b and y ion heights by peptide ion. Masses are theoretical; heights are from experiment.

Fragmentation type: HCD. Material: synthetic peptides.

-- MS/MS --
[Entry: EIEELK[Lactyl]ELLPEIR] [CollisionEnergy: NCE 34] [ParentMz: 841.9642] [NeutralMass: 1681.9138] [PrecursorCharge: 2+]
Product m/z          RelativeIntensity    Annotation
1440.794             15                   y11
1311.752             20                   y10
1182.709             23                   y9
1069.625             51                   y8
1056.546             3                    b8
943.462              5                    b7
869.509              52                   y7
814.419              8                    b6
740.466              26                   y6
627.382              37                   y5
614.303              3                    b5
535.316              2                    y8++
514.298              100                  y4
501.219              17                   b4
417.246              2                    y3
372.177              15                   b3
288.203              26                   y2
243.134              14                   b2
175.119              12                   y1

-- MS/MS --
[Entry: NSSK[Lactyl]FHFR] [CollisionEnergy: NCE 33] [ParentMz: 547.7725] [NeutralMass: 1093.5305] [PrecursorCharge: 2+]
Product m/z          RelativeIntensity    Annotation
980.495              20                   y7
893.463              85                   y6
806.431              73                   y5
606.315              100                  y4
490.751              27                   y7++
489.230              4                    b4
459.246              74                   y3
447.235              31                   y6++
403.719              21                   y5++
322.187              61                   y2
289.114              7                    b3
202.082              31                   b2
175.119              86                   y1

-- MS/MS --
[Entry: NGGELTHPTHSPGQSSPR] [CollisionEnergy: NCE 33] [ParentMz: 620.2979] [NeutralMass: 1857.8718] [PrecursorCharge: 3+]
Product m/z          RelativeIntensity    Annotation
1150.560             50                   y11
907.427              14                   b9
872.922              29                   y17++
815.900              15                   y15++
815.401              33                   y8
751.379              22                   y14++
728.369              100                  y7
694.837              33                   y13++
644.313              20                   y12++
631.316              19                   y6
575.784              19                   y11++
476.733              15                   y9++
408.204              12                   y8++
364.688              41                   y7++
358.136              19                   b4
172.072              29                   b2

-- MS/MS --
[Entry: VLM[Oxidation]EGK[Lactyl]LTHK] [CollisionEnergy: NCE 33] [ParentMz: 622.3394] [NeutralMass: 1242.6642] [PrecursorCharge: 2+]
Product m/z          RelativeIntensity    Annotation
1144.603             9                    y9
1031.519             85                   y8
884.484              100                  y7
755.441              75                   y6
746.375              3                    b6
698.420              17                   y5
572.805              47                   y9++
516.263              63                   y8++
498.303              26                   y4
489.238              4                    b4
442.745              3                    y7++
385.219              34                   y3
378.224              3                    y6++
360.195              16                   b3
284.172              33                   y2
213.160              49                   b2
147.113              23                   y1

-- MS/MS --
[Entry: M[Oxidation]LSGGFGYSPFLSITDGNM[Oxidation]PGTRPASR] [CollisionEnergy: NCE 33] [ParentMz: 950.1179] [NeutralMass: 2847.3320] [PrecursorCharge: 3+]
Product m/z          RelativeIntensity    Annotation
1294.614             77                   y25++
1251.098             53                   y24++
1222.587             17                   y23++
1194.076             19                   y22++
1159.564             49                   y11
1120.542             80                   y21++
1092.031             19                   y20++
1010.499             53                   y19++
966.983              60                   y18++
844.923              10                   y16++
841.464              12                   y8
788.381              16                   y15++
688.323              10                   y13++
580.285              63                   y11++
462.202              8                    b5
430.241              35                   y4
421.236              8                    y8++
405.180              6                    b4
348.159              33                   b3
261.127              100                  b2
175.119              27                   y1

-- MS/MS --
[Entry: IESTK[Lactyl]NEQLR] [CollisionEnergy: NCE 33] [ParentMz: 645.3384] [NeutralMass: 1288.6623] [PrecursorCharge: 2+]
Product m/z          RelativeIntensity    Annotation
1176.585             23                   y9
1047.543             100                  y8
960.511              27                   y7
859.463              28                   y6
659.347              40                   y5
545.304              11                   y4
524.275              2                    y8++
480.759              5                    y7++
430.235              6                    y6++
416.262              11                   y3
330.166              4                    b3
288.203              8                    y2
243.134              30                   b2
175.119              18                   y1

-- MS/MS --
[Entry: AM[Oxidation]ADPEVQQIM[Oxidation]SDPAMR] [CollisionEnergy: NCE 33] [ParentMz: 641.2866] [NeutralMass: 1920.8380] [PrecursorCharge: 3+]
Product m/z          RelativeIntensity    Annotation
1099.509             3                    b10
986.425              15                   b9
858.366              11                   b8
730.308              29                   b7
676.308              30                   y6
631.239              40                   b6
589.276              8                    y5
502.197              4                    b5
474.249              100                  y4
405.144              19                   b4
377.197              1                    y3
306.159              1                    y2
290.117              4                    b3
237.628              3                    y4++
219.080              13                   b2
175.119              9                    y1

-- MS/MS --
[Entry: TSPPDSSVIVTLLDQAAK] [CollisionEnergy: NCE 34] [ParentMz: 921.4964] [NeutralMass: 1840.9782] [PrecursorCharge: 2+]
Product m/z          RelativeIntensity    Annotation
1556.853             10                   y15
1459.800             3                    y14
1344.773             5                    y13
1257.741             3                    y12
1170.709             5                    y11
1071.641             18                   y10
958.557              16                   y9
859.488              16                   y8
827.457              100                  y16++
778.930              3                    y15++
758.441              4                    y7
645.357              7                    y6
532.273              8                    y5
417.246              8                    y4
383.193              2                    b4
289.187              7                    y3
218.150              9                    y2
147.113              5                    y1

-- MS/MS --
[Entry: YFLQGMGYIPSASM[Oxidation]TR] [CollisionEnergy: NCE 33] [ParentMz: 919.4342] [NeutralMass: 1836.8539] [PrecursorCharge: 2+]
Product m/z          RelativeIntensity    Annotation
1527.729             3                    y14
1415.666             5                    b13
1414.645             9                    y13
1286.587             36                   y12
1229.565             10                   y11
1098.525             36                   y10
1041.503             10                   y9
960.428              2                    b8
878.440              22                   y8
797.365              2                    b7
765.356              100                  y7
740.344              1                    b6
668.303              4                    y6
609.303              3                    b5
581.271              2                    y5
552.282              2                    b4
510.234              6                    y4
424.223              11                   b3
423.202              1                    y3
311.139              59                   b2
276.167              3                    y2
175.119              7                    y1

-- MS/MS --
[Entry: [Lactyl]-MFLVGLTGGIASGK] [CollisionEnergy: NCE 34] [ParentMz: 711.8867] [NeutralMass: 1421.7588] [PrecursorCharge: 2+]
Product m/z          RelativeIntensity    Annotation
1072.636             5                    y12
959.552              18                   y11
860.484              56                   y10
803.462              8                    y9
690.378              22                   y8
620.311              8                    b5
589.330              20                   y7
563.290              9                    b4
532.309              5                    y6
475.287              3                    y5
464.221              42                   b3
362.203              17                   y4
351.137              100                  b2
291.166              16                   y3
204.134              6                    y2
204.069              4                    b1
147.113              5                    y1

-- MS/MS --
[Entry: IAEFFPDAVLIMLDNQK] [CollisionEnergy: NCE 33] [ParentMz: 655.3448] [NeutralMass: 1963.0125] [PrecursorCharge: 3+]
Product m/z          RelativeIntensity    Annotation
1144.639             6                    y10
1073.602             6                    y9
990.493              24                   b9
974.534              35                   y8
891.425              20                   b8
861.450              56                   y7
820.388              11                   b7
748.366              100                  y6
617.325              64                   y5
608.308              14                   b5
504.241              42                   y4
461.239              7                    b4
389.214              28                   y3
314.171              9                    b3
185.128              24                   b2
147.113              15                   y1

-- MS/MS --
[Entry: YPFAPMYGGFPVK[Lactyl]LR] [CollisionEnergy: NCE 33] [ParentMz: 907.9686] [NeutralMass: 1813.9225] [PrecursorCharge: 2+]
Product m/z          RelativeIntensity    Annotation
1554.814             13                   y13
1407.745             14                   y12
1336.708             100                  y11
1239.655             12                   y10
1108.615             23                   y9
945.552              29                   y8
888.530              6                    y7
831.509              5                    y6
826.437              5                    y14++
704.376              2                    y12++
684.440              17                   y5
668.858              6                    y11++
587.388              3                    y4
488.319              3                    y3
479.229              21                   b4
408.192              18                   b3
288.203              4                    y2
261.123              20                   b2
175.119              18                   y1

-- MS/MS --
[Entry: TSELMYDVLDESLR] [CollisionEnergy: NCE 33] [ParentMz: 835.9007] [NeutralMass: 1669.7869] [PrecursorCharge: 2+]
Product m/z          RelativeIntensity    Annotation
1482.714             8                    y12
1353.672             21                   y11
1240.588             70                   y10
1109.547             100                  y9
946.484              63                   y8
831.457              49                   y7
732.389              37                   y6
619.305              21                   y5
504.278              34                   y4
431.214              31                   b4
375.235              14                   y3
318.130              56                   b3
288.203              10                   y2
189.087              18                   b2
175.119              50                   y1

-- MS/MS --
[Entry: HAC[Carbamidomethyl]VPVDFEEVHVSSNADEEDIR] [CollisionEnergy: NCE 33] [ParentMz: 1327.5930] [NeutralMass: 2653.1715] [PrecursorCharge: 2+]
Product m/z          RelativeIntensity    Annotation
1875.836             8                    y16
1599.724             8                    y14
1470.682             12                   y13
1420.631             7                    b12
1371.614             24                   y12
1283.573             7                    b11
1234.555             23                   y11
1184.504             8                    b10
1135.486             36                   y10
1093.995             9                    y19++
1048.454             9                    y9
661.315              23                   y5
468.202              56                   b4
403.230              7                    y3
369.134              45                   b3
288.203              100                  y2
209.103              41                   b2
175.119              20                   y1